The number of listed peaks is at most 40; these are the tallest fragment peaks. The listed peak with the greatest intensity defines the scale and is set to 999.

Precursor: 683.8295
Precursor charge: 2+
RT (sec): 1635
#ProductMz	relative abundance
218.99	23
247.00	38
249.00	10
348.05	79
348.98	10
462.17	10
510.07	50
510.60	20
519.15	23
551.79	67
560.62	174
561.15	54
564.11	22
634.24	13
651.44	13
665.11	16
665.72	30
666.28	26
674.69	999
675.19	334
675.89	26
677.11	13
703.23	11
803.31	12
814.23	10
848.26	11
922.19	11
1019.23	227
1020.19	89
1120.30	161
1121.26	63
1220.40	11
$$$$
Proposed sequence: VFTPNMICAGGEK, probability 99%
Elemental formula: C59H95N15O18S2 | Theoretical neutral mass: 1365.6421 Da | Mass error: +1.7 ppm | Intensity explained: 76% | Cleavages seen: 4 of 12 | Protein: Complement C1s subcomponent (C1S, P09871) | Position in protein: 611-623 | Specificity: one end was not made by the enzyme | Order not fixed by the main ion series: V1-F2, P4-I7, C8-E12
Fragment assignments: y6+ 564.11 | y10+ 1019.23 | y10++ 510.07 | y11+ 1120.30 | y11++ 560.62 | b2+ 247.00 | b3+ 348.05 | b7+ 803.31 | b12+ 1220.40 | y11-H2O++ 551.79 | a2+ 218.99 | p-H2O++ 674.69 | y10+ isotope 1020.19 | y11+ isotope 1121.26

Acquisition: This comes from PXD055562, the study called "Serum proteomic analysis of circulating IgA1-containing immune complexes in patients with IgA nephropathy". The sample under study is from Homo sapiens. Digestion enzyme: trypsin. The data come from LTQ Orbitrap Velos. Low-resolution MS/MS; allow 0.5 m/z on fragment masses.